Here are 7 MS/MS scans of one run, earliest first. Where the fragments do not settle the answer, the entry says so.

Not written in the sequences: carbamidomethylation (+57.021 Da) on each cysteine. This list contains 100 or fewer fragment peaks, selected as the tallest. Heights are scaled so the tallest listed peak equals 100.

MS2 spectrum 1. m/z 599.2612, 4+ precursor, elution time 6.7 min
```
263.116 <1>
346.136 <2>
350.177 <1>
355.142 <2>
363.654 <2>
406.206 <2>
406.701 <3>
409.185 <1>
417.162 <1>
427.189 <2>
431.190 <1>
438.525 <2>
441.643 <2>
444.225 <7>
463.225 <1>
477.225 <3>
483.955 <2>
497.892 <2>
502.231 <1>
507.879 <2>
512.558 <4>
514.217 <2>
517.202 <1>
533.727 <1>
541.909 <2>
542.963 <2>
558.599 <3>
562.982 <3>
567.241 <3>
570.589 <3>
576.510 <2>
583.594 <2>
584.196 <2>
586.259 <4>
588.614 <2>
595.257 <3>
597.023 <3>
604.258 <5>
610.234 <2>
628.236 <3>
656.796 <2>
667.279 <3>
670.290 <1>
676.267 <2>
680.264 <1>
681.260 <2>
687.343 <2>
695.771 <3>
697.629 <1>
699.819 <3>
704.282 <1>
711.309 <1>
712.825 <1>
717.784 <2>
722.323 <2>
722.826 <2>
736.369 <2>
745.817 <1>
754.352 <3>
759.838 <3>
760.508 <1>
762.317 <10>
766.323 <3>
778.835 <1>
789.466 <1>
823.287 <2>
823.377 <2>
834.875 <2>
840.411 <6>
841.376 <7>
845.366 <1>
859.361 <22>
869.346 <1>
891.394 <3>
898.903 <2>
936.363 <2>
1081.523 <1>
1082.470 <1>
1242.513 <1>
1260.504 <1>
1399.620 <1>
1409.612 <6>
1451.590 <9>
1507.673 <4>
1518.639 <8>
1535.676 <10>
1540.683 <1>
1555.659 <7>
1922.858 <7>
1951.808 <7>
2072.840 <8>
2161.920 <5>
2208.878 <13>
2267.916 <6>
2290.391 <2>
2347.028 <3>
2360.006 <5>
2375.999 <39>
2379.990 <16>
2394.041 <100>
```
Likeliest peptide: KGHCQDINECRHPGTCPDGR
How sure: 99%
Molecular formula: C93H148N36O33S3
Calculated mass: 2393.0172 Da
Mass error: -0.6 ppm
Precursor neutral mass: 2393.016 Da
What each peak is:
- y4+, 444.225
- y5+ +C, 604.258
- y7+ +GT, 762.317
- y8+ +P, 859.361
- y11++ +CRH, 656.796
- y13+ +NE, 1555.659
- y14++ +I, 834.875
- y15+++ +D, 595.257
- y18+ +HCQ, 2208.878
- y19++++ +G, 567.241
- b6++, 363.654
- b8++ +IN, 477.225
- b9+ +E, 1082.470
- b10+ +C, 1242.513
- b12+ +RH, 1535.676
- b12+++, 512.558
- b14++ +PG, 845.366
- y4-NH3+, 427.189
- y8-H2O+, 841.376
- b6-NH3++, 355.142
- b12-NH3+, 1518.639
- a12+, 1507.673
- p+, 2394.041

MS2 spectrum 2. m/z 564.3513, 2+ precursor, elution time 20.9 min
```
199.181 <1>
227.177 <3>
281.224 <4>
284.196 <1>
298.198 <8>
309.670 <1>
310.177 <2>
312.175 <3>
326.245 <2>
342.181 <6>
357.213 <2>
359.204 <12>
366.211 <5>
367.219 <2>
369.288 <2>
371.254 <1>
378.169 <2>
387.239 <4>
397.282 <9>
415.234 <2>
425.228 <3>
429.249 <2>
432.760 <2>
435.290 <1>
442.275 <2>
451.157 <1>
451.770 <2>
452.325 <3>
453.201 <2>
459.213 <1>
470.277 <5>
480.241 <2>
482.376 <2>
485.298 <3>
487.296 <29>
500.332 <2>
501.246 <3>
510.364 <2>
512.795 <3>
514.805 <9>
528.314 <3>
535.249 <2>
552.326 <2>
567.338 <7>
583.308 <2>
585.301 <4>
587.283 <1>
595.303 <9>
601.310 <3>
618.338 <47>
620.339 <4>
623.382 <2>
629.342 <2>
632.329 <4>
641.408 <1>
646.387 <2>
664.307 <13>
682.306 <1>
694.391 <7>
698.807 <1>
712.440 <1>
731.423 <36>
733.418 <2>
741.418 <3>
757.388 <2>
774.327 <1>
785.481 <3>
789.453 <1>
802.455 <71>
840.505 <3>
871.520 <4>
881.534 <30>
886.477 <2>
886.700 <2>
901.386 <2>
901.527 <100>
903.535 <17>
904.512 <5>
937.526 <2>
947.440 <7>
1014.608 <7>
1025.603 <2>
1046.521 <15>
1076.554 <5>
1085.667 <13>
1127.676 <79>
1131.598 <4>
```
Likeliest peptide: LIVALMKPSR
How sure: 99%
Molecular formula: C51H94N14O12S
Calculated mass: 1126.6896 Da
Mass error: -1.4 ppm
Precursor neutral mass: 1126.688 Da
What each peak is:
- y3+ +PSR, 359.204
- y4+ +K, 487.296
- y5+ +M, 618.338
- y5++, 309.670
- y6+ +L, 731.423
- y6++, 366.211
- y7+ +A, 802.455
- y8+ +V, 901.527
- y9+ +I, 1014.608
- b2+ +LI, 227.177
- b3+ +V, 326.245
- b4+ +A, 397.282
- b5+ +L, 510.364
- b6+ +M, 641.408
- y3-NH3+, 342.181
- y4-NH3+, 470.277
- y5-NH3+, 601.310
- y6-H2O++, 357.213
- a2+, 199.181
- a4+, 369.288
- IVA internal, 284.196
- VALM internal, 415.234

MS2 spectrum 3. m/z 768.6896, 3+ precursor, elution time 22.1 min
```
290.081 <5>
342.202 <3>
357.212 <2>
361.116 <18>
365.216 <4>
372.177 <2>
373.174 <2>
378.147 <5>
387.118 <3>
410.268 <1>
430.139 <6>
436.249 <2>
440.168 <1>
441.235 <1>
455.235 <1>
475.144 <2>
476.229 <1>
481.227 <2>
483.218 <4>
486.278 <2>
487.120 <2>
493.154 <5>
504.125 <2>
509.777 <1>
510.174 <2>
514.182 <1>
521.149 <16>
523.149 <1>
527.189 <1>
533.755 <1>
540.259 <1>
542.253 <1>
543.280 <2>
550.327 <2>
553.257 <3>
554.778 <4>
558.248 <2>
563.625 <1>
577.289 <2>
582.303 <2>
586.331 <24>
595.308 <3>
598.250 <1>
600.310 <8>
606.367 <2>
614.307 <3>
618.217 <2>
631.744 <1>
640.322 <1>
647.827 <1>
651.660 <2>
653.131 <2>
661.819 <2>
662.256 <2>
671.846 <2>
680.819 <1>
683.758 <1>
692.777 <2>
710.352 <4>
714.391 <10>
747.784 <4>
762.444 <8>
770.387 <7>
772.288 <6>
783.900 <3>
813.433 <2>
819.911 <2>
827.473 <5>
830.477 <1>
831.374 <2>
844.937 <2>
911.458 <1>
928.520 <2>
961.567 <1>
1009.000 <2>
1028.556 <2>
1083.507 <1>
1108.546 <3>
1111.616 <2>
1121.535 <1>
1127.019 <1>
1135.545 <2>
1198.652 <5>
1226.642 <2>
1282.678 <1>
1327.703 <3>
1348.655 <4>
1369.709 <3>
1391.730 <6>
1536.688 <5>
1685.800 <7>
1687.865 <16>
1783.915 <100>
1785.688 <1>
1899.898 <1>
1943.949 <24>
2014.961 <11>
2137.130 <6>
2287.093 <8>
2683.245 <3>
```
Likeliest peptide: CEACPPGYSGPTHQGVGLAFAK
How sure: 90%
Molecular formula: C100H150N28O31S2
Calculated mass: 2303.0463 Da
Mass error: +0.3 ppm
Precursor neutral mass: 2303.047 Da
What each peak is:
- y3+ +FAK, 365.216
- y4+ +A, 436.249
- y6+ +GL, 606.367
- y8+ +GV, 762.444
- y13+, 1282.678
- y14+ +S, 1369.709
- y18+, 1783.915
- y19+ +C, 1943.949
- y20+ +A, 2014.961
- b2+ +CE, 290.081
- b3+ +A, 361.116
- b4+ +C, 521.149
- b7+ +PPG, 772.288
- a4+, 493.154

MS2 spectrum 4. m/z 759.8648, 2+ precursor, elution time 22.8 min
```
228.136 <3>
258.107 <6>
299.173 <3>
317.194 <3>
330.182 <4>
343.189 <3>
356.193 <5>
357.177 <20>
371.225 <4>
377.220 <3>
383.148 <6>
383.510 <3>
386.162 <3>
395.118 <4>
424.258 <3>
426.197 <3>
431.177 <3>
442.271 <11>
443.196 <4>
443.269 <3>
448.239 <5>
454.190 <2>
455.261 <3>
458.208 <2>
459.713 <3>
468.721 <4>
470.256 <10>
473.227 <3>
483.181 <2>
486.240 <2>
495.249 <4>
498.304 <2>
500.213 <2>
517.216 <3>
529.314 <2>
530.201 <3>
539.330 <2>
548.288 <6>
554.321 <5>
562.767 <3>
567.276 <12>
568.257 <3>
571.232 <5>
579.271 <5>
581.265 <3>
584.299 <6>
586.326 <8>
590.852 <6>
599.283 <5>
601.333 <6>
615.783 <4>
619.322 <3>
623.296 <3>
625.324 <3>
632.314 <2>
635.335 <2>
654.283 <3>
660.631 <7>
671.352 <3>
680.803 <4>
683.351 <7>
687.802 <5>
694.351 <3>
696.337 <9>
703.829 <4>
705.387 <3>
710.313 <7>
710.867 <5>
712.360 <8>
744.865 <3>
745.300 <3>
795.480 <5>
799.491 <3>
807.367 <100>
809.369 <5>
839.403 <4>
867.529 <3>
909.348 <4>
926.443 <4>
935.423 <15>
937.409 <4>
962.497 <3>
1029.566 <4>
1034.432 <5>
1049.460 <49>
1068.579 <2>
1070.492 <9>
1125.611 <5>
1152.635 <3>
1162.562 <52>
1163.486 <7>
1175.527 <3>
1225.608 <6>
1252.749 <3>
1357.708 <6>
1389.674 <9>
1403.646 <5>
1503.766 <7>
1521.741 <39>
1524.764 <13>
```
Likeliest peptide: AGEVINQPMMMAAR
How sure: 99%
Molecular formula: C62H107N19O19S3
Calculated mass: 1517.7153 Da
Mass error: -0.2 ppm
Precursor neutral mass: 1517.715 Da
What each peak is:
- y3+ +AAR, 317.194
- y4+ +M, 448.239
- y5+ +M, 579.271
- y6+ +M, 710.313
- y7+ +P, 807.367
- y8+ +Q, 935.423
- y9+ +N, 1049.460
- y10+ +I, 1162.562
- b3+ +AGE, 258.107
- b4+ +V, 357.177
- b5+ +I, 470.256
- b6+ +N, 584.299
- b7+ +Q, 712.360
- b6-NH3+, 567.276
- b7-H2O+, 694.351
- INQ internal, 356.193
- VINQ internal, 455.261

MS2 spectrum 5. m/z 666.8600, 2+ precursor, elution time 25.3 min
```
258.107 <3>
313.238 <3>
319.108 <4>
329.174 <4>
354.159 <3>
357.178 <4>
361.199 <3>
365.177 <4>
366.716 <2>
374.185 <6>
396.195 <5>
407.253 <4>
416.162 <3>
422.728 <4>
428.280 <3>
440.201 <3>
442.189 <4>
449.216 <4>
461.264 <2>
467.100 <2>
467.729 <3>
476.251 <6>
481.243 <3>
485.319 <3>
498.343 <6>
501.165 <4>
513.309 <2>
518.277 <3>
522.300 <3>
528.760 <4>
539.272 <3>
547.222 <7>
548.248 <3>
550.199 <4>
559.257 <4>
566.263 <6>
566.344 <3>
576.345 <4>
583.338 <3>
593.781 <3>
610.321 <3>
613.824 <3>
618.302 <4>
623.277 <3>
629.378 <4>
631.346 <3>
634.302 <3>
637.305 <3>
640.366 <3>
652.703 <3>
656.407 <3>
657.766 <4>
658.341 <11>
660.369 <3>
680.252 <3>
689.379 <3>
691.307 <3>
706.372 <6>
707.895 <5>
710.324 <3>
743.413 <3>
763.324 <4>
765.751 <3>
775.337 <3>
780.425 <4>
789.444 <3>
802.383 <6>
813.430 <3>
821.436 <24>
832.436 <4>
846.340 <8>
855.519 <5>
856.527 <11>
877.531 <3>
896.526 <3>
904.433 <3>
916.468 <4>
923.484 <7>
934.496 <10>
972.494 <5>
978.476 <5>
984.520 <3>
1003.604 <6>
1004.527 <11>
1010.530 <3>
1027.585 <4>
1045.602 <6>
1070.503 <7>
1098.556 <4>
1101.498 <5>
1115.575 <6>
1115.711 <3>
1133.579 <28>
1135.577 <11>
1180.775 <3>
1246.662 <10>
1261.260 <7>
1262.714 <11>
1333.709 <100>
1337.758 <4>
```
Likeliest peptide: AKEALNMLTWR
How sure: 90%
Molecular formula: C59H97N17O16S
Calculated mass: 1331.7020 Da
Mass error: +2.6 ppm
Precursor neutral mass: 1331.705 Da
What each peak is:
- y2+ +WR, 361.199
- y5+ +MLT, 706.372
- y8+ +ALN, 1004.527
- y9+ +E, 1133.579
- y10++ +K, 631.346
- b5+, 513.309
- y7-NH3+, 916.468
- y9-H2O+, 1115.575
- b6-NH3+, 610.321
- p-NH3++, 658.341

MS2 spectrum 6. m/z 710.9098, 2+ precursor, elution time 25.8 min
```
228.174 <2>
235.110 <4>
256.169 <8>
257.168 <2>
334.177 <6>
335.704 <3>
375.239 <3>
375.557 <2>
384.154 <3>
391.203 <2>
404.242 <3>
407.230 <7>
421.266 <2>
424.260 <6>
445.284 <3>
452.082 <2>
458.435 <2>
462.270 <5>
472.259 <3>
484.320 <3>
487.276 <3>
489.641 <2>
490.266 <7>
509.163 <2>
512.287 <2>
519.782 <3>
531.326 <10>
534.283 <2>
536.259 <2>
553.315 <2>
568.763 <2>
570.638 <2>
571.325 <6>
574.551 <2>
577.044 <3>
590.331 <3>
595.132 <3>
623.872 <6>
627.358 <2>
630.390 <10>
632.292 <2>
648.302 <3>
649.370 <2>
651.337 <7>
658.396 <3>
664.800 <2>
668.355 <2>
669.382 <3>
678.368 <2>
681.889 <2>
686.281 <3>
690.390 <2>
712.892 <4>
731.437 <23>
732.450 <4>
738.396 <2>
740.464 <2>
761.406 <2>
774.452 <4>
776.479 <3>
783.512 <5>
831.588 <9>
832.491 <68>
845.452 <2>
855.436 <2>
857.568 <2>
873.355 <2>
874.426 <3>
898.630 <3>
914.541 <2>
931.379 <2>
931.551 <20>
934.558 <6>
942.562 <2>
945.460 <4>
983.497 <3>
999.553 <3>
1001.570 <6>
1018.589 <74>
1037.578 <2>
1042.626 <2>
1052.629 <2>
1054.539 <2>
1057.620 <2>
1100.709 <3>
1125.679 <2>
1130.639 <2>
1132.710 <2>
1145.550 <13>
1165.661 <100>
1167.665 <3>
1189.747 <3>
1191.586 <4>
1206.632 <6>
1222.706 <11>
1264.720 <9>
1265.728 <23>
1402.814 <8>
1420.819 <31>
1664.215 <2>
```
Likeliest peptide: GVVFSVTTVDLKR
How sure: 99%
Molecular formula: C64H109N17O19
Calculated mass: 1419.8086 Da
Mass error: -2.5 ppm
Precursor neutral mass: 1419.805 Da
What each peak is:
- y4+, 531.326
- y5+ +V, 630.390
- y6+ +T, 731.437
- y7+ +T, 832.491
- y8+ +V, 931.551
- y9+ +S, 1018.589
- y10+ +F, 1165.661
- y11+ +V, 1264.720
- b3+ +GVV, 256.169
- b5+ +FS, 490.266
- b7+ +VT, 690.390
- y8-NH3+, 914.541
- y9-NH3+, 1001.570
- y11-H2O++, 623.872
- b5-H2O+, 472.259
- b6-H2O+, 571.325
- a3+, 228.174
- a5+, 462.270
- p+, 1420.819
- FS internal, 235.110
- VFS internal, 334.177

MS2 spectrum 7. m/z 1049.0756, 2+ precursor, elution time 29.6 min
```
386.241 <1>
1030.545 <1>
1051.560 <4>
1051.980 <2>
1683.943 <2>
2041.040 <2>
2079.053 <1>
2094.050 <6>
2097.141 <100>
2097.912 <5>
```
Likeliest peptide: VSVGAPDLSLEASEGSIKLPK
How sure: 60%
Precursor neutral mass: 2096.137 Da
What each peak is:
- y16+, 1683.943
- p+, 2097.141

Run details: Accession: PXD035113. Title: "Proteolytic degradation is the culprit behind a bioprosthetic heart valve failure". The sample was prepared from Homo sapiens. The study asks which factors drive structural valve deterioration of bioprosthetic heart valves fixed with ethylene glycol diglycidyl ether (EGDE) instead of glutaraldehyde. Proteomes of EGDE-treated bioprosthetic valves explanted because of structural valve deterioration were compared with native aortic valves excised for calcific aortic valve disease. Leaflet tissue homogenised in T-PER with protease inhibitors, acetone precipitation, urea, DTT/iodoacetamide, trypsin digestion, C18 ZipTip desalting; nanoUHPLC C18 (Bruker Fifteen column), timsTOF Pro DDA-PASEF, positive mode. Protein digestion was performed with trypsin.